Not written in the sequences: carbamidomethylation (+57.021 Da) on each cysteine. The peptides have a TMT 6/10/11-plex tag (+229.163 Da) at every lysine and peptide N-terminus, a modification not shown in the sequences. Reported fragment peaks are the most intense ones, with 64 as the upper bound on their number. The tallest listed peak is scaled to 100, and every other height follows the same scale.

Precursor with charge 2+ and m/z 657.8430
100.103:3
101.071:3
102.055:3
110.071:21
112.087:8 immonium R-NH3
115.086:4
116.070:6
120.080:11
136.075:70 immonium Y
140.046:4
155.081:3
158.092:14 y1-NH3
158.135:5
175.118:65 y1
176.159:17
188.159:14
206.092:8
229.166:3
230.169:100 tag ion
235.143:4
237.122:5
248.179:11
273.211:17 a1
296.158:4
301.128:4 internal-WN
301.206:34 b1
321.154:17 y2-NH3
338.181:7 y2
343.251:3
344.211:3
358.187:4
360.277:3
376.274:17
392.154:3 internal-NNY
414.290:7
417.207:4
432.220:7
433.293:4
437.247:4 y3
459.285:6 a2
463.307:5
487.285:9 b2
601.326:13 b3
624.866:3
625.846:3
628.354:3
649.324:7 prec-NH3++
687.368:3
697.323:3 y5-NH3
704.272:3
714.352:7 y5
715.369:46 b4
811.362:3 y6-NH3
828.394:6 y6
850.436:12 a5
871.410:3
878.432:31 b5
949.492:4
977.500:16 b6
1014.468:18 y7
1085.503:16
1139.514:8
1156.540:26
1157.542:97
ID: AWNNYVYR
Certainty: 99%
Calculated monoisotopic mass: 1313.6720 Da; Share of listed intensity explained: 59%; From protein: Chitin-binding type-2 domain-containing protein (NEMVEDRAFT_v1g214761, A7SN02); Measured neutral mass: 1313.671 Da

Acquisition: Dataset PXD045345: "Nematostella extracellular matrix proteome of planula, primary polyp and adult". Taxon: Nematostella vectensis. Recorded for this sample: material: decellularized mesoglea (extracellular matrix). Cleavage enzyme: trypsin. Source instrument: Q Exactive.